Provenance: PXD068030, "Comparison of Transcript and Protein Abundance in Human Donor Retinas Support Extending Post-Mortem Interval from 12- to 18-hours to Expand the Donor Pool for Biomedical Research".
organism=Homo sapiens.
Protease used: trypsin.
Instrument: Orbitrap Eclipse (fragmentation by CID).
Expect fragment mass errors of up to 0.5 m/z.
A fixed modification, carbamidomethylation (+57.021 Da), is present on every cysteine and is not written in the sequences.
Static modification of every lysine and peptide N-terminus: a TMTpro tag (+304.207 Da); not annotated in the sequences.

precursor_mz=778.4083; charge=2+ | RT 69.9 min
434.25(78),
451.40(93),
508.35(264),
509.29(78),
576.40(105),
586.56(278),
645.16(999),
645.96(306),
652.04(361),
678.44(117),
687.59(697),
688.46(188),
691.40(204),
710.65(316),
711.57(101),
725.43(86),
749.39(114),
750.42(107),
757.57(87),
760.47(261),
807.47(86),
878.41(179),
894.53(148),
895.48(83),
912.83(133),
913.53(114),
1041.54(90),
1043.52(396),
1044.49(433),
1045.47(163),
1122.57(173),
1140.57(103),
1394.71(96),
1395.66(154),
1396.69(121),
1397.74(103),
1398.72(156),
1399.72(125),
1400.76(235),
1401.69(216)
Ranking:
1. EWEEYVQIR (probable, 90%)
Modified residues: only the fixed ones
Calculated monoisotopic mass: 1554.8003 Da
Explained intensity: 12%
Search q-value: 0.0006
Protein: Actin-histidine N-methyltransferase (SETD3, Q86TU7)
Residues: 46-54
Observed mass: 1554.802 Da
Stretches of unproven order: W2-E3, Q7-R9
Matched peaks:
434.25(78) [b1],
451.40(93) [none],
508.35(264) [none],
509.29(78) [none],
576.40(105) [none],
586.56(278) [none],
645.16(999) [none],
645.96(306) [none],
652.04(361) [none],
678.44(117) [y5],
687.59(697) [none],
688.46(188) [none],
691.40(204) [none],
710.65(316) [none],
711.57(101) [none],
725.43(86) [none],
749.39(114) [b3],
750.42(107) [none],
757.57(87) [none],
760.47(261) [none],
807.47(86) [y6],
878.41(179) [b4],
894.53(148) [none],
895.48(83) [none],
912.83(133) [none],
913.53(114) [none],
1041.54(90) [b5],
1043.52(396) [none],
1044.49(433) [none],
1045.47(163) [none],
1122.57(173) [y8],
1140.57(103) [b6],
1394.71(96) [none],
1395.66(154) [none],
1396.69(121) [none],
1397.74(103) [none],
1398.72(156) [none],
1399.72(125) [none],
1400.76(235) [none],
1401.69(216) [none]